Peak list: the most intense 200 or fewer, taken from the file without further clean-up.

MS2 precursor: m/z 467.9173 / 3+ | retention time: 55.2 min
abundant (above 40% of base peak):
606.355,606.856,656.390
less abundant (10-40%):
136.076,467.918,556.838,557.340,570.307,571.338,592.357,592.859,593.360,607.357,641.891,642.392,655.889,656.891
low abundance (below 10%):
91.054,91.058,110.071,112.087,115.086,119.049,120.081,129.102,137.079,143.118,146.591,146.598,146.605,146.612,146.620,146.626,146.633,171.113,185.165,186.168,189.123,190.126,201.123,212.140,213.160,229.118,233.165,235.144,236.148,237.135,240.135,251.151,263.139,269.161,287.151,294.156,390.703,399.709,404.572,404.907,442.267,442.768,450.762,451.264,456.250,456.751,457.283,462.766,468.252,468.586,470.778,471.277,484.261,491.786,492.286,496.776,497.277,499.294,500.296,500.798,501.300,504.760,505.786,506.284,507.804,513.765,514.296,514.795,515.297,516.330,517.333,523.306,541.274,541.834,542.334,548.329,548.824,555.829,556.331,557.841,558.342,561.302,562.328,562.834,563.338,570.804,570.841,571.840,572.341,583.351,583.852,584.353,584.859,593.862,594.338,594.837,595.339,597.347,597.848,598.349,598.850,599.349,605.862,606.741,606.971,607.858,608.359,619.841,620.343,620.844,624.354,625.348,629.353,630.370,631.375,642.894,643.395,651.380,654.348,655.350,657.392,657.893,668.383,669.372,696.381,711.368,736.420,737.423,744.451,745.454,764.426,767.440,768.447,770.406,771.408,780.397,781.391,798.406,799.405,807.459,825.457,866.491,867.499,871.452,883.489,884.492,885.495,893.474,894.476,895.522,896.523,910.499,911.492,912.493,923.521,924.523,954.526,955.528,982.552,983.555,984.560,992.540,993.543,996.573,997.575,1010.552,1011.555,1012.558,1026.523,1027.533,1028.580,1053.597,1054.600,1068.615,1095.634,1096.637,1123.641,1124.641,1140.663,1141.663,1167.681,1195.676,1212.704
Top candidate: YVIDLEKGSQHL, good, 90%
Precursor error: +0.1 ppm
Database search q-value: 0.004
Species: Homo sapiens
Residues the ladder does not order: G8-Q10, H11-L12
Ion assignments:
mz,ion
269.161,y2
541.274,y5
669.372,y6
798.406,y7
399.709,y7^2
911.492,y8
456.250,y8^2
1026.523,y9
513.765,y9^2
570.307,y10^2
619.841,y11^2
263.139,b2
251.151,y2-H2O
780.397,y7-H2O
390.703,y7-H2O^2
894.476,y8-NH3
504.760,y9-H2O^2
561.302,y10-H2O^2
235.144,a2
467.918,precursor^3
110.071,Imm-H
136.076,Imm-Y
137.079,Imm-Y M+1
236.148,a2 M+1
456.751,y8^2 M+1
468.252,precursor^3 M+1
468.586,precursor^3 M+2
570.804,y10^2 M+1
620.343,y11^2 M+1
620.844,y11^2 M+2
799.405,y7 M+1
912.493,y8 M+1
1027.533,y9 M+1

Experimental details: Biological source: Homo sapiens. The workflow contained no protease digestion step. Tandem mass spectra were obtained on Orbitrap Fusion by means of HCD fragmentation.